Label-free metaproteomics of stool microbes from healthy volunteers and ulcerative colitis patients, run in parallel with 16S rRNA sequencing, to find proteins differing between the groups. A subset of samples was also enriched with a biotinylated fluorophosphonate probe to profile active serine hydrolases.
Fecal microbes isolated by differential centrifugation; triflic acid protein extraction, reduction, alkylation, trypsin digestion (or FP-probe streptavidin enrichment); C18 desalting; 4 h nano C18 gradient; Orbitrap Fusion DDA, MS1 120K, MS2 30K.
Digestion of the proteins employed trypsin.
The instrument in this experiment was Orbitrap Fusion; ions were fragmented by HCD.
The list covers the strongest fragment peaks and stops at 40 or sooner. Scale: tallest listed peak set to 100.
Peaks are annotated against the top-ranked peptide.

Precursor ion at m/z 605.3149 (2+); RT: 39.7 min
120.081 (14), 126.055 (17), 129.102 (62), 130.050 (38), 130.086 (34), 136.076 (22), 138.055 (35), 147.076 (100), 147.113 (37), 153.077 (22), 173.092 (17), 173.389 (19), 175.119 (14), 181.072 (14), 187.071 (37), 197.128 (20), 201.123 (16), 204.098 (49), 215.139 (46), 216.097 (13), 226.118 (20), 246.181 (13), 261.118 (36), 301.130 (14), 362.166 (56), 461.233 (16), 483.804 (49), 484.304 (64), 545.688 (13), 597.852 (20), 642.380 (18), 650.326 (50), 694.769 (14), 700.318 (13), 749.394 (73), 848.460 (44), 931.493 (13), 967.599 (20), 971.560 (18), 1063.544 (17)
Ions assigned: y_1 147.076, y_2 204.098, y_3 261.118, y_4 362.166, y_5 461.233, b_6 650.326, b_7 749.394, b_8 848.460, b_11 1063.544, y_1-17 130.050, y_2-17 187.071, b_9-18 931.493, internal VT 201.123, internal TGG 216.097
Proposed peptide: VNHEGLVVTGGQ, 99%
Modifications: none
Molecular formula: C51H84N16O18
Monoisotopic mass: 1208.6149 Da
Precursor error: +0.2 ppm
Share of listed intensity explained: 46%
Backbone bonds with an ion: 6 of 11
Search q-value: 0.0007
Termini: one end was not made by the enzyme